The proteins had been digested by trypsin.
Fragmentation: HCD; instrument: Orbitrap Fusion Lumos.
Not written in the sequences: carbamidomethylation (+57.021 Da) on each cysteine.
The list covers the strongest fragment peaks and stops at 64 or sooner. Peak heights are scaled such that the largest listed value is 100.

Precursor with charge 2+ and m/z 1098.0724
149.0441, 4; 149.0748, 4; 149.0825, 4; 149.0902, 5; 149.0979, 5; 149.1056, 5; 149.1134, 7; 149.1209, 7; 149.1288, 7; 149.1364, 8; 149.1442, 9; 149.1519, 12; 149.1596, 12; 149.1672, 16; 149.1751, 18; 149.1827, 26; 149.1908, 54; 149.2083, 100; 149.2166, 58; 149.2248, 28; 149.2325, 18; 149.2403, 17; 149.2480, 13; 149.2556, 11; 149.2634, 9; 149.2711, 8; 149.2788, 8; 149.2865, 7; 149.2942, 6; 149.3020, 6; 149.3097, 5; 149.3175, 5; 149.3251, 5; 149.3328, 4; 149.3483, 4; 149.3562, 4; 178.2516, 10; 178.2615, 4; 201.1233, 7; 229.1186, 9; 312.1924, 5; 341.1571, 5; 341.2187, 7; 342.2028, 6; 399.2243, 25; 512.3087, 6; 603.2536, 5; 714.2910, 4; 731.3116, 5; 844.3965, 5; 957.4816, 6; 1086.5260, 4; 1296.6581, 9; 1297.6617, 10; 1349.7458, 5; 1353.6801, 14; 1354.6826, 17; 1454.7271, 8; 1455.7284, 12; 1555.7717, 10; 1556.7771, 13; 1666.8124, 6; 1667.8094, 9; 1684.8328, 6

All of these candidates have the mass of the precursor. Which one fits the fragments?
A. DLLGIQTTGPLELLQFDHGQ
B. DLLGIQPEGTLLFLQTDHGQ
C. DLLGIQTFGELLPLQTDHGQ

Answer: A
Matched b and y ions by option: 14 for A, 6 for B and 7 for C.

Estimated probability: 0.99
What each peak is:
201.1233  a2
229.1186  b2
341.1571  y3
342.2028  b3
399.2243  b4
512.3087  b5
603.2536  y5
714.2910  y6-NH3
731.3116  y6
844.3965  y7
957.4816  y8
1086.5260  y9
1296.6581  y11
1297.6617  y11 13C
1353.6801  y12
1354.6826  y12 13C
1454.7271  y13
1455.7284  y13 13C
1555.7717  y14
1556.7771  y14 13C
1666.8124  y15-NH3
1667.8094  y15-NH3 13C